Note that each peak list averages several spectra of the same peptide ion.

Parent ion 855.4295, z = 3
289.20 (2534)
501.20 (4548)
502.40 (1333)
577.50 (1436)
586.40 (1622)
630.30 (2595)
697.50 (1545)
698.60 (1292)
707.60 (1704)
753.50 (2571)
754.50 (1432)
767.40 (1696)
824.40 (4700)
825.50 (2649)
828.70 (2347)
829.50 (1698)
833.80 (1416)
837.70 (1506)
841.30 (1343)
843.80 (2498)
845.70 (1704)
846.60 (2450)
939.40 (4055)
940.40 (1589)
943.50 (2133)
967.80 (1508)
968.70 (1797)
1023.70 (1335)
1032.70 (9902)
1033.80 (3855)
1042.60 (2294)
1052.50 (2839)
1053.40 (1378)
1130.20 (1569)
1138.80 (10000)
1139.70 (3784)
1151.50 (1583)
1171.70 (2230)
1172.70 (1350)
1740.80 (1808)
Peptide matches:
1) RDVQTPFVVELEVLDGHEPDGGR 0.99
Modifications: none
Chemical formula: C111H174N32O38
Calculated mass: 2563.2667 Da
Share of listed intensity explained: 69%
Cleavages seen: 11 of 22
Order not fixed by the main ion series: R1-V8, L11-E12, P19-D20, G21-R23
Matched peaks: 289.20 [y3+] | 501.20 [y5+] | 502.40 [y5+ M+1] | 577.50 [b10-H2O++] | 586.40 [b10++] | 630.30 [y6+] | 697.50 [y13++ or b6+] | 707.60 [b12++] | 767.40 [y7+] | 824.40 [y8+] | 825.50 [y8+ M+1] | 939.40 [y9+] | 940.40 [y9+ M+1] | 943.50 [b8+] | 967.80 [b17++] | 1023.70 [b18-H2O++] | 1032.70 [b18++] | 1042.60 [b9+] | 1052.50 [y10+] | 1053.40 [y10+ M+1] | 1138.80 [b20++] | 1151.50 [y11+] | 1171.70 [b10+] | 1172.70 [b10+ M+1] | 1740.80 [b15+]

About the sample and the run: Organism: Rattus norvegicus. Fragmentation = CID. Fragments were measured at unit resolution, so match them within 0.5 m/z.